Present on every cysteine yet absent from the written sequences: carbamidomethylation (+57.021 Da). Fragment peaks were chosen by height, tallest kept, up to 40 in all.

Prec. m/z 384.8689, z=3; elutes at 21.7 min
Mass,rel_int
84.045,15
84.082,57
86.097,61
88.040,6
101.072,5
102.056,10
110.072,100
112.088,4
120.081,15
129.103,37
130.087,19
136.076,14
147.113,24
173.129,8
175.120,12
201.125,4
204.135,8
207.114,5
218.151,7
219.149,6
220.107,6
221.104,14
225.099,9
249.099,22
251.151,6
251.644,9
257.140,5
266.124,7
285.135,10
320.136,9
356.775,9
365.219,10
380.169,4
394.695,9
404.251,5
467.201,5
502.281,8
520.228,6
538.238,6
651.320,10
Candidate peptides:
  HQNSALHFAK (0.99)
PTMs: none
Molecular formula: C51H77N17O14
Error: +1.1 ppm
Share of listed intensity explained: 80%
Bonds covered: 8 of 9
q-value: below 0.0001
Protein: M-phase phosphoprotein 8 (MPHOSPH8, Q99549)
Taxon: Homo sapiens
Precursor neutral mass: 1151.585 Da
Ion assignments: y1+ 147.113, y2+ 218.151, y3+ 365.219, y4+ 502.281, y4++ 251.644, b2+ 266.124, b3+ 380.169, b4+ 467.201, b5+ 538.238, b6+ 651.320, b7++ 394.695, y1-H2O+ 129.103, y1-NH3+ 130.087, y2-NH3+ 201.125, b2-NH3+ 249.099, b4-H2O++ 225.099, b5-H2O+ 520.228, internal LH 251.151, internal HF-CO 257.140, internal HF 285.135, imm Q-NH3 84.045, imm K-NH3 84.082, imm L/I 86.097, imm Q 101.072, imm H 110.072, imm F 120.081

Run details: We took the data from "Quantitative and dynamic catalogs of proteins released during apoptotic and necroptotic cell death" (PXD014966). Material from Homo sapiens was analysed. The digest was prepared with trypsin. Spectra were acquired by HCD fragmentation.